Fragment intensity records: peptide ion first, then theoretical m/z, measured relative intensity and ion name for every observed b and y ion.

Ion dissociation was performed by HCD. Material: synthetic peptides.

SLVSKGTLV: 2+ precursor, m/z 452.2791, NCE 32
118.086 24 y1
201.123 78 b2
231.170 7 y2
300.192 6 b3
387.224 2 b4
389.239 1 y4
517.334 28 y5
572.340 2 b6
604.366 68 y6
673.388 12 b7
703.435 100 y7
786.472 4 b8

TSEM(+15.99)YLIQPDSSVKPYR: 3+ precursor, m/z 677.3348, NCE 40
175.119 34 y1
189.087 23 b2
282.169 2 y4^2
318.130 16 b3
331.703 1 y5^2
338.182 5 y2
418.735 17 y7^2
435.235 100 y3
465.165 12 b4
476.248 6 y8^2
524.775 29 y9^2
563.330 42 y4
628.228 5 b5
662.398 18 y5
741.312 3 b6
749.430 18 y6
836.462 62 y7
951.489 21 y8
1048.542 93 y9
1176.601 12 y10
1289.685 8 y11
1402.769 2 y12

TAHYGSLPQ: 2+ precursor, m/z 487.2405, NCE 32
147.076 21 y1
173.092 1 b2
244.129 100 y2
309.138 1 b6^2
310.151 19 b3
357.213 1 y3
365.680 1 b7^2
414.206 1 b8^2
473.214 7 b4
530.236 7 b5
617.268 19 b6
730.352 19 b7
801.389 1 y7
827.405 1 b8

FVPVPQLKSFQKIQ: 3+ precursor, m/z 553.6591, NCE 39
147.076 76 y1
247.144 53 b2
260.160 32 y2
388.255 32 y3
439.758 4 y7^2
496.300 7 y8^2
516.314 9 y4
560.330 9 y9^2
608.856 100 y10^2
658.390 3 y11^2
663.382 10 y5
750.414 26 y6
878.509 31 y7
991.594 25 y8
1119.652 4 y9
1216.705 36 y10

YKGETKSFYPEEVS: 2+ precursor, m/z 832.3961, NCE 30
106.050 11 y1
205.118 29 y2
292.166 40 b2
334.161 6 y3
349.187 3 b3
478.230 11 b4
543.261 2 y9^2
552.772 6 b9^2
560.256 69 y5
579.277 8 b5
601.298 10 b10^2
665.819 27 b11^2
707.372 15 b6
723.320 17 y6
730.341 100 b12^2
750.864 5 y13^2
779.875 37 b13^2
794.404 6 b7
941.473 20 b8
1085.515 3 y9
1104.536 91 b9
1186.563 5 y10
1201.589 3 b10
1330.631 14 b11
1372.627 22 y12
1459.674 20 b12

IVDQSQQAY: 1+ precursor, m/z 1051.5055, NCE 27
182.081 15 y1
213.160 50 b2
253.118 18 y2
381.177 31 y3
456.245 69 b4
509.235 27 y4
543.277 73 b5
596.267 19 y5
671.336 84 b6
724.326 12 y6
799.394 100 b7
839.353 9 y7
870.432 93 b8
938.421 2 y8

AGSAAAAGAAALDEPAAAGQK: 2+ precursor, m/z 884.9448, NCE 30
129.066 2 b2
147.113 5 y1
216.098 9 b3
275.171 3 y2
287.135 16 b4
332.193 23 y3
358.172 32 b5
403.230 31 y4
429.209 45 b6
474.267 21 y5
500.246 26 b7
545.304 4 y6
557.268 23 b8
628.305 29 b9
642.357 97 y7
699.342 20 b10
770.379 16 b11
771.400 38 y8
886.427 58 y9
999.511 58 y10
1070.548 73 y11
1127.533 4 b14
1141.585 76 y12
1212.622 32 y13
1269.643 100 y14
1340.680 59 y15
1411.718 28 y16
1482.755 8 y17

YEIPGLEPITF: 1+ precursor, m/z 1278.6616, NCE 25
166.086 1 y1
267.134 5 y2
293.113 3 b2
380.218 1 y3
406.197 2 b3
477.271 33 y4
503.250 2 b4
560.271 8 b5
606.313 9 y5
673.356 10 b6
719.397 1 y6
776.419 1 y7
802.398 53 b7
873.472 100 y8
899.451 3 b8
986.556 11 y9
1012.535 8 b9
1113.583 7 b10

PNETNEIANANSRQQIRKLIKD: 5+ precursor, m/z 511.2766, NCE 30
134.045 5 y1
212.103 5 b2
262.140 6 y2
341.146 7 b3
442.193 7 b4
462.284 1 y11^3
488.308 1 y4
500.299 1 y12^3
523.978 7 y13^3
556.236 8 b5
561.992 23 y14^3
585.671 100 y15^3
623.366 16 y16^3
666.380 2 y17^3
685.279 21 b6
749.944 1 y12^2
785.463 3 y13^2
842.484 3 y14^2
878.003 4 y15^2